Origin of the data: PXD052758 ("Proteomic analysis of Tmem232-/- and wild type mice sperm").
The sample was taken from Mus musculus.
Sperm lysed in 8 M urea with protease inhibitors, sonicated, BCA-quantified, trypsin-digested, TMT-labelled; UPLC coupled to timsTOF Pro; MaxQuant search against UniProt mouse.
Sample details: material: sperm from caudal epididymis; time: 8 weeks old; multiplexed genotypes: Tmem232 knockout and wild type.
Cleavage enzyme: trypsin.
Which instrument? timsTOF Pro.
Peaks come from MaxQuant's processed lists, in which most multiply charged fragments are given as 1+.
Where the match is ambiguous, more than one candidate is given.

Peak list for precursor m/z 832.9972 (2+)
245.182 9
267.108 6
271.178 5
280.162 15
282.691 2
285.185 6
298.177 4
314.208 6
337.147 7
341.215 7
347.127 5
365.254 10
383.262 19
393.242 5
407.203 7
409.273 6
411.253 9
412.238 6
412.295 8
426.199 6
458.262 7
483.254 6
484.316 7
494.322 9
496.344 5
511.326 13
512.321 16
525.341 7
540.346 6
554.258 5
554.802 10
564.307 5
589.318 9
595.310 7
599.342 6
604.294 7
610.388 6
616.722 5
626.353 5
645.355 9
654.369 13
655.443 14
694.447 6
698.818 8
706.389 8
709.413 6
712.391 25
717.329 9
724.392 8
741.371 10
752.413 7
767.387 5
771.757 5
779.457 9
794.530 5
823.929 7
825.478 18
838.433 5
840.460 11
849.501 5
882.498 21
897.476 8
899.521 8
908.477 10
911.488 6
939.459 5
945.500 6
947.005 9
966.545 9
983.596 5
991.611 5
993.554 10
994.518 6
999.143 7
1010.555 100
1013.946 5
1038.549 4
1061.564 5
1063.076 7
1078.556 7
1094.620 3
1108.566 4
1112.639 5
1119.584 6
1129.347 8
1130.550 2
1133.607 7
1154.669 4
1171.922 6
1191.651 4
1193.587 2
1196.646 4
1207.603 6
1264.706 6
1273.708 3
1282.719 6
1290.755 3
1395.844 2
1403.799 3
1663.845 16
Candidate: VAVLGASGGIGQPLSLLL
Certainty: 90%
Molecular formula: C76H133N19O22
Theoretical neutral mass: 1663.9873 Da
Error: -4.4 ppm
Bond coverage: 7 of 17
From protein: Malate dehydrogenase, mitochondrial (Mdh2, P08249)
Residues: 27-44
Cleavage: one end was not made by the enzyme
Residues whose order the peaks leave open: V1-L4, G5-A6, S7-G9, P13-L16
Labelled peaks: 245.182: y2+; 314.208: int. LSL; 341.215: int. AVLG; 365.254: b4-H2O+; 383.262: b4+; 511.326: b6+; 655.443: y6+; 712.391: b9+; 825.478: b10+; 882.498: b11+; 1010.555: b12+; 1154.669: y12+; 1264.706: y14-H2O+; 1282.719: y14+; 1403.799: b16-NH3+